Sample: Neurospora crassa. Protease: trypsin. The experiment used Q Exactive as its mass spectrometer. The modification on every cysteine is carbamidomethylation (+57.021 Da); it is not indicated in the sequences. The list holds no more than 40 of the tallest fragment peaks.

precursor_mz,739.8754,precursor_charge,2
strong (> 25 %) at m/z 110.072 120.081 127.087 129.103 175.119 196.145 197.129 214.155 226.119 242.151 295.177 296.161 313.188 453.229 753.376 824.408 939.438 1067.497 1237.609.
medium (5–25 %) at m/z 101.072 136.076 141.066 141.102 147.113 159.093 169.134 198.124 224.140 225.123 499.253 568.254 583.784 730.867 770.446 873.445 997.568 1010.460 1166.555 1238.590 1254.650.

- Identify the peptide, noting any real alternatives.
  QLAVGADAGKDFMR
Posterior probability: 99%
Not ruled out: none close

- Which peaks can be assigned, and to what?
  101.072 a1, 120.081 immonium F, 175.119 y1, 214.155 a2, 224.140 b2-H2O, 225.123 b2-NH3, 242.151 b2, 295.177 b3-H2O, 296.161 b3-NH3, 313.188 b3, 453.229 y3, 568.254 y4, 583.784 y11++, 730.867 prec-H2O++, 753.376 y6, 824.408 y7, 939.438 y8, 1010.460 y9, 1067.497 y10, 1166.555 y11, 1237.609 y12

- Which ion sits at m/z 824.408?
  m/z 824.408 corresponds to y7, i.e. the last 7 residues (AGKDFMR), charge 1+.